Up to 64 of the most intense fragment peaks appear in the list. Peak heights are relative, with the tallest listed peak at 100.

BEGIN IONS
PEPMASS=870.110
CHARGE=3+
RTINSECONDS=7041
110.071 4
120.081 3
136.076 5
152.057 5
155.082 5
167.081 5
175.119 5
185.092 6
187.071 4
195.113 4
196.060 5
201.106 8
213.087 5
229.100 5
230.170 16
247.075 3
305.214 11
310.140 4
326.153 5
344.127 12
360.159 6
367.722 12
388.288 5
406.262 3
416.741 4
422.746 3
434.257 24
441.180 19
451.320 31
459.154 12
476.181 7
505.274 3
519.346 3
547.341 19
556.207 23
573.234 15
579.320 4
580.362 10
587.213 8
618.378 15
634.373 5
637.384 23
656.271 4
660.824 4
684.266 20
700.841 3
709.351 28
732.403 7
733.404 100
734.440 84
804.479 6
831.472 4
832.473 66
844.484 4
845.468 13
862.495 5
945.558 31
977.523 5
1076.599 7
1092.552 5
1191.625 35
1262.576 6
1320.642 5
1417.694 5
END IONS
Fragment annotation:
451.320 → y1
580.362 → y2
637.384 → y3
734.440 → y4
367.722 → y4^2+
862.495 → y5
977.523 → y6
1092.552 → y7
1320.642 → y9
660.824 → y9^2+
1417.694 → y10
709.351 → y10^2+
434.257 → b1
547.341 → b2
618.378 → b3
733.404 → b4
832.473 → b5
945.558 → b6
1076.599 → b7
1191.625 → b8
844.484 → y5-18
845.468 → y5-17
422.746 → y5-18^2+
700.841 → y10-17^2+
406.262 → a1
519.346 → a2
804.479 → a5
155.082 → internal-PG
185.092 → internal-DP-28
187.071 → internal-AD
195.113 → internal-PP
201.106 → internal-PM-28
213.087 → internal-DP
229.100 → internal-PM
247.075 → internal-MD
310.140 → internal-DPP
326.153 → internal-PPM
344.127 → internal-MDP
360.159 → internal-LMD
441.180 → internal-MDPP
459.154 → internal-PMDD
556.207 → internal-PPMDD
587.213 → internal-PMDDQ
684.266 → internal-PPMDDQ
305.214 → cleaved tag
ID: (+304.21)-ELADVLMDPPMDDQPGEK(+304.21)
Conf.: 99%
Modified residues: a TMTpro tag on the N-terminus and a TMTpro tag on K18
Bond coverage: 16 of 17
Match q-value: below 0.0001
Protein: Rab GTPase-activating protein 1 (RABGAP1, Q9Y3P9)
Location: 63-80
Measured neutral mass: 2607.308 Da

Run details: In terms of species, the sample is from Homo sapiens. Proteolysis was carried out with trypsin. Run on Orbitrap Exploris 480, fragmented with HCD.